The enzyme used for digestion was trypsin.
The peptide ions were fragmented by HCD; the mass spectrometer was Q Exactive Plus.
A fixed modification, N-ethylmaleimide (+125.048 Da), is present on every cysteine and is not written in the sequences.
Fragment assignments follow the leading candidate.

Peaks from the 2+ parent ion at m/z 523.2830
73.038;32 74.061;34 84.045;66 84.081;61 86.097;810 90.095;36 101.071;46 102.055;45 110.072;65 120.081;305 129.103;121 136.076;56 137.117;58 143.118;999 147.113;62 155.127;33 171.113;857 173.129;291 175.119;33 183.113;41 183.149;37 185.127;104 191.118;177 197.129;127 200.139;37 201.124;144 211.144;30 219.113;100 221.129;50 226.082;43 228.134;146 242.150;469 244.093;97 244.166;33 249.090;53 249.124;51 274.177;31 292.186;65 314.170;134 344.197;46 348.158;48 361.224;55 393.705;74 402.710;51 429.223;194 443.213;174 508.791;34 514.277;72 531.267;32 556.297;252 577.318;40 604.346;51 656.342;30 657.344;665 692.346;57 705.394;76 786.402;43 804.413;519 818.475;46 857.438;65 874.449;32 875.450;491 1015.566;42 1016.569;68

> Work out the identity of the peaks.
185.127 is y1, 314.170 is y2, 443.213 is y3, 556.297 is y4, 657.344 is y5, 804.413 is y6, 402.710 is y6++, 875.450 is y7, 171.113 is b2, 242.150 is b3, 786.402 is y6-H2O, 393.705 is y6-H2O++, 857.438 is y7-H2O, 429.223 is y7-H2O++, 143.118 is a2, 514.277 is p-H2O++, 191.118 is internal AF-CO, 219.113 is internal AF, 221.129 is internal FT-CO, 249.124 is internal FT, 74.061 is imm(T), 84.045 is imm(E-H2O), 86.097 is imm(L/I), 102.055 is imm(E), 120.081 is imm(F)

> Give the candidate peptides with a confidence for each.
GLAFTLEER(+10) [99%]